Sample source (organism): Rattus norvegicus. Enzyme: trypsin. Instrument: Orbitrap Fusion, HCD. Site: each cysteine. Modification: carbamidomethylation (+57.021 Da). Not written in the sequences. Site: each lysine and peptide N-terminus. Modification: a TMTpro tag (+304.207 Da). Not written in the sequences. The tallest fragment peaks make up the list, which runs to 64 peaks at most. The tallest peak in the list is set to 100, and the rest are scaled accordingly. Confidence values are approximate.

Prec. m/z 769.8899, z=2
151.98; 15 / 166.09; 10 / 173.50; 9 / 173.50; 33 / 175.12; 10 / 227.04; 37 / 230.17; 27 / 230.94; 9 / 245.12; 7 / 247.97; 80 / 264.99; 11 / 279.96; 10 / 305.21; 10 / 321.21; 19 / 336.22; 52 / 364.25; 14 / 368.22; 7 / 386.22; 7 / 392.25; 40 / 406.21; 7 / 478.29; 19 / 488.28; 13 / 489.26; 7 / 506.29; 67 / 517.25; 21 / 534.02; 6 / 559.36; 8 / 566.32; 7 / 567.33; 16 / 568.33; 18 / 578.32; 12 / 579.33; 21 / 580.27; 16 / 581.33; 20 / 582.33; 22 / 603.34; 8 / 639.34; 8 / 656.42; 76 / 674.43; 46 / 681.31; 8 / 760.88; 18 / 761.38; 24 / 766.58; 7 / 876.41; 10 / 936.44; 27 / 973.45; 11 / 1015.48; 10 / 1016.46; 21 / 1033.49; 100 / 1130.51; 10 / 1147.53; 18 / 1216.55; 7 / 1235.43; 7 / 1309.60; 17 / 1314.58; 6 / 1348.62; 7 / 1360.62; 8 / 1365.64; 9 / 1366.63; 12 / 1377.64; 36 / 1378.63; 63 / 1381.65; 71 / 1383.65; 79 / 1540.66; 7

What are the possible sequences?
SNPPASTSSGSSR - high, 99%

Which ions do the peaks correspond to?
y1 (175.12), y2-NH3 (245.12), whole tag (305.21), a1 (364.25), b1 (392.25), y4 (406.21), a2 (478.29), b2-H2O (488.28), b2-NH3 (489.26), b2 (506.29), y11++ (517.25), y6 (580.27), b3 (603.34), y7 (681.31), p-H2O++ (760.88), p-NH3++ (761.38), y10 (936.44), y11-H2O (1015.48), y11-NH3 (1016.46), y11 (1033.49), y12-NH3 (1130.51), y12 (1147.53)

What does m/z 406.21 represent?
m/z 406.21 is identified as y4, representing the last 4 residues (GSSR), charge 1+.

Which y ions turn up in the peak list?
y1, y4, y6, y7, y10, y11 and y12.

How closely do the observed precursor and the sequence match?
Theoretical m/z 769.8901; mass error -0.3 ppm.